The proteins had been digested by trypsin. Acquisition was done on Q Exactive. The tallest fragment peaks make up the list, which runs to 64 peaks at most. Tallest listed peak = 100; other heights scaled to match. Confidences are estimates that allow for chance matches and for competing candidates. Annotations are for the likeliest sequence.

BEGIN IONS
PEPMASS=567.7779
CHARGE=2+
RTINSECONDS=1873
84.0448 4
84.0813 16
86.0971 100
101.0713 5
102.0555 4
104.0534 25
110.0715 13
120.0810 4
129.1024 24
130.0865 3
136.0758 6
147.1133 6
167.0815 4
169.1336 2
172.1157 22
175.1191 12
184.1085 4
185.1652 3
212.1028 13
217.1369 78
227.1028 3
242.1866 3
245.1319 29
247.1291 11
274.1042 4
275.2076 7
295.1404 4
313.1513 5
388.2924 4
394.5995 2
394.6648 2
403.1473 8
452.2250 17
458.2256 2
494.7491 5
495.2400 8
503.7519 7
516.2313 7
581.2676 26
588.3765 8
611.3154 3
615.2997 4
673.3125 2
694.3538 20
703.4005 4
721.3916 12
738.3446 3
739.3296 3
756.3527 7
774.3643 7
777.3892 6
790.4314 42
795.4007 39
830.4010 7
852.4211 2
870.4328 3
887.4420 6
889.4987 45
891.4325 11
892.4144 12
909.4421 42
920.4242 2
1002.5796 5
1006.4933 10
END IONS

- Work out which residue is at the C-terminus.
  Arginine (R).

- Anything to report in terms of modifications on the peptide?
  None.

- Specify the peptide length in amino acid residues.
  10 amino acid residues.

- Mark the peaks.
    84.0448 imm. E-18
  86.0971 imm. L/I
  101.0713 a2
  102.0555 imm. E
  136.0758 imm. Y
  175.1191 y1
  184.1085 int. PN-28
  212.1028 int. PN
  295.1404 int. PNT-18
  313.1513 int. PNT
  452.2250 y3
  458.2256 int. NTLE
  494.7491 y8-18^2
  495.2400 y8-17^2
  503.7519 y8^2
  581.2676 y4
  694.3538 y5
  777.3892 y6-18
  795.4007 y6
  891.4325 y7-18
  892.4144 y7-17
  909.4421 y7
  1006.4933 y8

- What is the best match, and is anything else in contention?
  GAPNTLENYR (prob. 90%)
Likely also present: MLVSDAELKK, charge 2, m/z 567.32; its peaks: y1 147.1133, b2 245.1319, y2 275.2076, y3 388.2924, y6 703.4005, y7 790.4314, y8 889.4987, y9 1002.5796